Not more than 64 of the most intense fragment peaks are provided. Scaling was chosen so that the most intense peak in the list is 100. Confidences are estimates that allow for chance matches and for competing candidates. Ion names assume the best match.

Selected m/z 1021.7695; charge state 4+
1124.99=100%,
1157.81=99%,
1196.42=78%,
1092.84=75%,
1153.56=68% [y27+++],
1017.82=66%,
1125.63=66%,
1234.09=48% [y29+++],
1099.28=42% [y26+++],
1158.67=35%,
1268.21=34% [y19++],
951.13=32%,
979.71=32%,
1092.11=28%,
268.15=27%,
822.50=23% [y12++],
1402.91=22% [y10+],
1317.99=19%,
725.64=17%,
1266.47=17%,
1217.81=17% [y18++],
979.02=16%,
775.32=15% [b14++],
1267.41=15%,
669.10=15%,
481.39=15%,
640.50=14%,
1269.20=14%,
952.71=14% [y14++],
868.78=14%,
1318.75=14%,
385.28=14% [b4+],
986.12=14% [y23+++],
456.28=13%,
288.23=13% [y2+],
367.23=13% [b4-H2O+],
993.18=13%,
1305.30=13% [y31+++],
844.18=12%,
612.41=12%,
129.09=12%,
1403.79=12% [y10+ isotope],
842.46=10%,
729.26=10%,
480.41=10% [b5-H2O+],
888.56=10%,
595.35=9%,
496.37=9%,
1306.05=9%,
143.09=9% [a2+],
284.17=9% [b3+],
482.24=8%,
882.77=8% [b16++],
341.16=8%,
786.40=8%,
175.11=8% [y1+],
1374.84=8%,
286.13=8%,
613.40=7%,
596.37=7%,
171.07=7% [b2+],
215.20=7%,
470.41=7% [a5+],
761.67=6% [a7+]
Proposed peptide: GILTLKYPIEHGIITNWDDMEKIWHHTFYNELR isolated at M+1 (about even, 60%); alternatively GILTLKYPIEHGIITNWDDMEKIWHHTFYN(deam)ELR (less likely, 15%); alternatively GILTLKYPIEHGIITN(deam)WDDMEKIWHHTFYNELR (less likely, 5%)

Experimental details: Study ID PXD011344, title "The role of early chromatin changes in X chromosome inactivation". The sample is from Mus musculus. Recorded for this sample: strain: TX1072 female embryonic stem cell line or derived clone; material: embryonic stem cell nuclear extract; extract: anti-FLAG immunoprecipitation, on-bead digest. The proteins had been digested by trypsin. Fragmentation: HCD; instrument: Orbitrap Fusion. Expect fragment mass errors of up to 0.5 m/z.